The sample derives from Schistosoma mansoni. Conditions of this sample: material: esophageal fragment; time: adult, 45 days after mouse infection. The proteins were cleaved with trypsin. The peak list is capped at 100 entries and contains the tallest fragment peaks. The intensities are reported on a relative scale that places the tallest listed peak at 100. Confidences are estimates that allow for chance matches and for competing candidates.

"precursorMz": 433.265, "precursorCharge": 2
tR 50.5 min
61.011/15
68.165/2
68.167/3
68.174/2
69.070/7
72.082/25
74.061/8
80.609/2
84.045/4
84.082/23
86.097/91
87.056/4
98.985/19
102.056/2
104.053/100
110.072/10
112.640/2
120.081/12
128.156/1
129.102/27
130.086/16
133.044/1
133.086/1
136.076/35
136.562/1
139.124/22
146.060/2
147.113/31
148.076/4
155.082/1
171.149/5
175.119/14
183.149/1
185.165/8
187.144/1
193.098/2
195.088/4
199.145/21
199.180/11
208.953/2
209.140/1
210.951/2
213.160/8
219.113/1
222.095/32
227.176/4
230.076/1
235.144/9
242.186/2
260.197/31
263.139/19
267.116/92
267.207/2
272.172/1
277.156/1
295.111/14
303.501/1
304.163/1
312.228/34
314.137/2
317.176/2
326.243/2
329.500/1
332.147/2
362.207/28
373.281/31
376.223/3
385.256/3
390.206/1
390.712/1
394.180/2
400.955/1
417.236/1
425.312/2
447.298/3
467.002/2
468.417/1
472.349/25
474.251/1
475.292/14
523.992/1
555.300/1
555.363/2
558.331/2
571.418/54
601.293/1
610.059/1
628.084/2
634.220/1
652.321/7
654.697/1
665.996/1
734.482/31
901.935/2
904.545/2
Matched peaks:
147.11	y(1)
260.20	y(2)
373.28	y(3)
472.35	y(4)
571.42	y(5)
734.48	y(6)
295.11	b(2)
394.18	b(3)
129.10	y(1)-18
130.09	y(1)-17
242.19	y(2)-18
267.12	a(2)
171.15	int VV-28
185.17	int VL-28
199.15	int VV
199.18	int LL-28
213.16	int VL
227.18	int LL
235.14	int YV-28
263.14	int YV
312.23	int VVL
326.24	int VLL
362.21	int YVV
425.31	int VVLL
475.29	int YVVL
72.08	imm V
84.08	imm K-17
86.10	imm L/I
104.05	imm M
136.08	imm Y
Potential peptides:
#1 MYVVLLK - firm
Formula: C42H72N8O9S | Matched intensity: 76% | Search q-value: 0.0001